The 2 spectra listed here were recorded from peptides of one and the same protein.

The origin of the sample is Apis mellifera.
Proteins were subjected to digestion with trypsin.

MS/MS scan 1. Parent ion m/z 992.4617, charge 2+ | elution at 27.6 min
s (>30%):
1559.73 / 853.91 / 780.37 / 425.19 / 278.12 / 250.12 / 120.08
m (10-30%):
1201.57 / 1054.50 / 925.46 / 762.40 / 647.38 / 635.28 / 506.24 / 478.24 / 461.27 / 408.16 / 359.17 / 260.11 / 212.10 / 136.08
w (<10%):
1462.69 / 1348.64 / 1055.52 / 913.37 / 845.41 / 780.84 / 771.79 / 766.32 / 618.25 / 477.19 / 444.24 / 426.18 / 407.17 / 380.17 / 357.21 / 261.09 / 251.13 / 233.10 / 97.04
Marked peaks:
136.08 → imm(Y)
212.10 → PN internal
250.12 → a2
260.11 → b2-H2O
261.09 → b2-NH3
278.12 → b2
359.17 → FPN internal
407.17 → b3-H2O
408.16 → b3-NH3
425.19 → b3
444.24 → y4-NH3
461.27 → y4
506.24 → FPNF internal
618.25 → b5-H2O
635.28 → PNFFE internal
647.38 → y6
762.40 → y7
766.32 → b6-NH3
780.37 → y13^2
845.41 → y14-NH3^2
853.91 → y14^2
913.37 → b7-NH3
925.46 → y8
1054.50 → y9
1201.57 → y10
1348.64 → y11
1462.69 → y12
1559.73 → y13
Match: NYFPNFFEYDSVNSLK
Conf.: near certain, 99%

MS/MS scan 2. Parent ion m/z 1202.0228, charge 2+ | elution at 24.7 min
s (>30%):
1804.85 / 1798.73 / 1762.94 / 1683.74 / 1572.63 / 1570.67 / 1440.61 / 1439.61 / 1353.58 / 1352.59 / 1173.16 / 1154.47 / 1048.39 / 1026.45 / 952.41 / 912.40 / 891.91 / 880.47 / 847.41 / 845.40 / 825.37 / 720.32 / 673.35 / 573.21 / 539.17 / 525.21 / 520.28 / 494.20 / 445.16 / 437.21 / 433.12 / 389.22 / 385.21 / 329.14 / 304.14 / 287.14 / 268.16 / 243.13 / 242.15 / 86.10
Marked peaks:
86.10 → imm(L/I)
242.15 → b2
389.22 → b3
720.32 → b6
825.37 → y7
912.40 → y8
1026.45 → y9
1352.59 → y11
1353.58 → y11 iso1
1439.61 → y12
1440.61 → y12 iso1
1570.67 → y13
1683.74 → y14
1798.73 → b15
Match: IQFSEDLMSYYNSGYGQNMR
Conf.: near certain, 99%

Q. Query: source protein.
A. Multiple inositol polyphosphate phosphatase 1 (LOC724619, A0A7M7MSW0).

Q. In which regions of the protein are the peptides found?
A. NYFPNFFEYDSVNSLK (180-195), IQFSEDLMSYYNSGYGQNMR (319-338).

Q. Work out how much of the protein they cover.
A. 36 of 473 residues; coverage 8%.